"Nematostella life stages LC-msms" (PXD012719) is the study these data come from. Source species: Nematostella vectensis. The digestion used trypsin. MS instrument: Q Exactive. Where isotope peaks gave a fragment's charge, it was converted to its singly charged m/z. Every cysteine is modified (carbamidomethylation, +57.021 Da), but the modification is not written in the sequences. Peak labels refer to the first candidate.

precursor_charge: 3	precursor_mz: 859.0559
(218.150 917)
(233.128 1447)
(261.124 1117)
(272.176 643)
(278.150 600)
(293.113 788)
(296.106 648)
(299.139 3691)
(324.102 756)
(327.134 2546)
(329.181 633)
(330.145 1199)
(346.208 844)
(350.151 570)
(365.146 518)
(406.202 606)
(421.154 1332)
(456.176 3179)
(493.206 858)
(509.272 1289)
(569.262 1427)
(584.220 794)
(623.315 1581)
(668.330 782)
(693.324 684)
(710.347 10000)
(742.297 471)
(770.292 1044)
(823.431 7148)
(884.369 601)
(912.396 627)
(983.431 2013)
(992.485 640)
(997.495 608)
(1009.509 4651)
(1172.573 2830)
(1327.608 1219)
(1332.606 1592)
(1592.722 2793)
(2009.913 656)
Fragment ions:
218.150: y2+
346.208: y3+
509.272: y4+
623.315: y5+
710.347: y6+
823.431: y7+
1009.509: y8+
1172.573: y9+
1332.606: y10+
1592.722: y12+
327.134: b2+
456.176: b3+
569.262: b4+
668.330: b5+
912.396: b7+
983.431: b8+
329.181: y3-NH3+
693.324: y6-NH3+
992.485: y8-NH3+
299.139: a2+
233.128: int PY-CO
261.124: int PY
293.113: int YE
296.106: int YC-CO
324.102: int YC
350.151: int YW
365.146: int SNY
421.154: int PYC
493.206: int SNYQ
584.220: int PYCY
770.292: int PYCYW
Hits:
1. YYEIVEDAPYCYWISNYQAK	99%
Mods: only the fixed ones
Molecular formula: C121H163N25O36S
Share of listed intensity explained: 90%
Backbone bonds with an ion: 15 of 19
Measured neutral mass: 2574.146 Da